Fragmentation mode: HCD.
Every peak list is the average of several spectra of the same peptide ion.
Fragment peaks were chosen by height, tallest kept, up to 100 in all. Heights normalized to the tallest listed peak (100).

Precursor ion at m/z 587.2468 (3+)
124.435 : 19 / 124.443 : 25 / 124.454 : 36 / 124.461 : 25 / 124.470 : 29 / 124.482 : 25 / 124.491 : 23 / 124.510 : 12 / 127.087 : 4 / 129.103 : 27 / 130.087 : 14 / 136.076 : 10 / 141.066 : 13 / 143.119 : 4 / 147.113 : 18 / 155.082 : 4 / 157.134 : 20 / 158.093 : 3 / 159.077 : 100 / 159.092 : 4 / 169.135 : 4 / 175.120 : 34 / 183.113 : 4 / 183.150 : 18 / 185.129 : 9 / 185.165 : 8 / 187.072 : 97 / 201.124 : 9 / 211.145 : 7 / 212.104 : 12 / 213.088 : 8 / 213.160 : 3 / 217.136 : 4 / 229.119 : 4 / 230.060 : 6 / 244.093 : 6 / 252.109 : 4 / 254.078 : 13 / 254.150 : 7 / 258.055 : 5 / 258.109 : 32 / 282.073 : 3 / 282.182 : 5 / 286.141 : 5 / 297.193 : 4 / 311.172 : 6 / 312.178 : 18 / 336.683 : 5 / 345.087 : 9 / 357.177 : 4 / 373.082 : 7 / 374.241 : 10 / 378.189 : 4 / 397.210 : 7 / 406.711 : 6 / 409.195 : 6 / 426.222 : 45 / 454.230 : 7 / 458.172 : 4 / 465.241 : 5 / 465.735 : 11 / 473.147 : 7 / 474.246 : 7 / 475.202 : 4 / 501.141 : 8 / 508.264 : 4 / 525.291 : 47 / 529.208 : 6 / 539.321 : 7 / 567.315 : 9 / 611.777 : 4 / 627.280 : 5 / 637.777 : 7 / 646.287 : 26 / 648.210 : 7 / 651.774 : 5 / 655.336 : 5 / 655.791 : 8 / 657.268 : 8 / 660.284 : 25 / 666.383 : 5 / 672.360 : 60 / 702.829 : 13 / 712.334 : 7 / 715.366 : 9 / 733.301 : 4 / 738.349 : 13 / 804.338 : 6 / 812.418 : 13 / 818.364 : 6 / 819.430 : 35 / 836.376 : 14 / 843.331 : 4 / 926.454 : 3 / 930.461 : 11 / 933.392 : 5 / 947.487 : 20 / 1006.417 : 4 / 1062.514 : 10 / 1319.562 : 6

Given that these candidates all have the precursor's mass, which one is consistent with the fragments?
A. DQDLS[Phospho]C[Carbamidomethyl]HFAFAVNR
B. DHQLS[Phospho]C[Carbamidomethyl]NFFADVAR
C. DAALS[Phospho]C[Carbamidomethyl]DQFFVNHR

C.

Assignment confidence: 0.99
Fragment ions: a2 at 159.077 | b2 at 187.072 | y5 at 672.360 | y4 at 525.291 | y3 at 426.222 | y6 at 819.430 | y1 at 175.120 | b3 at 258.109 | y10-H3PO4(2+) at 646.287 | y7 at 947.487 | int(AL-CO) at 157.134 | y2 at 312.178 | y11-H3PO4(2+) at 702.829 | y12-H3PO4(2+) at 738.349 | y7-NH3 at 930.461 | y7-NH3(2+) at 465.735 | y8 at 1062.514 | int(AL) at 185.129 | y7(2+) at 474.246 | int(DQ) at 244.093 | y3-NH3 at 409.195 | y5-NH3 at 655.336 | y5(2+) at 336.683 | y4-NH3 at 508.264 | y9(2+) at 611.777 | int(NH) at 252.109 | b8-H3PO4 at 843.331 | y1-NH3 at 158.093